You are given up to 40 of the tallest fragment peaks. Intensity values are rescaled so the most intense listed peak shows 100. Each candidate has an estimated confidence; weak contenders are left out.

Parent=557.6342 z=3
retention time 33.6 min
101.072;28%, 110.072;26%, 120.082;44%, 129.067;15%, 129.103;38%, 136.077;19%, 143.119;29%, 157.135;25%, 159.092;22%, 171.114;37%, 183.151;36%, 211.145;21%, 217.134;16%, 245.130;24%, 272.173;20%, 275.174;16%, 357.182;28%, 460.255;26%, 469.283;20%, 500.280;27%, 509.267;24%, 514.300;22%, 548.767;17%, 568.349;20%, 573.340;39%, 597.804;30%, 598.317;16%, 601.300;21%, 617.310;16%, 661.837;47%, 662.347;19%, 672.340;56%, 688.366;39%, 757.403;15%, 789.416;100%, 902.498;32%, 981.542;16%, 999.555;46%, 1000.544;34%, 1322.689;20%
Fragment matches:
- y(3), 275.174
- y(5), 460.255
- y(6), 573.340
- y(7), 688.366
- y(8), 789.416
- y(9), 902.498
- y(10), 999.555
- y(10)^2, 500.280
- b(2), 171.114
- b(4), 357.182
- b(6), 601.300
- b(7), 672.340
- y(1)-H2O, 129.103
- y(10)-H2O, 981.542
- a(2), 143.119
- internal-GA, 129.067
- internal-PL-CO, 183.151
- internal-PL, 211.145
- internal-PF-CO, 217.134
- internal-PF, 245.130
- imm Q, 101.072
- imm F, 120.082
Candidate: VAADPFAPLTDLGQGAK
Certainty: 0.99
Also possible: none
Precursor error: +7.9 ppm; Matched intensity: 64%; Cleavages seen: 10 of 16; Protein's organism: Acididesulfobacillus acetoxydans

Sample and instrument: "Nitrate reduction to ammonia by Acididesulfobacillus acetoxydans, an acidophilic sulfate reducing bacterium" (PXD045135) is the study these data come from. Sample origin: Acididesulfobacillus acetoxydans. The sample: strain: DSM 29876; material: cells; medium: anoxic basal medium with glycerol and yeast extract; time: mid-exponential phase; treatment: nitrate as electron acceptor (20 mM nitrate). Proteolysis: trypsin. Precursors were fragmented using HCD; instrument: Orbitrap Exploris 480.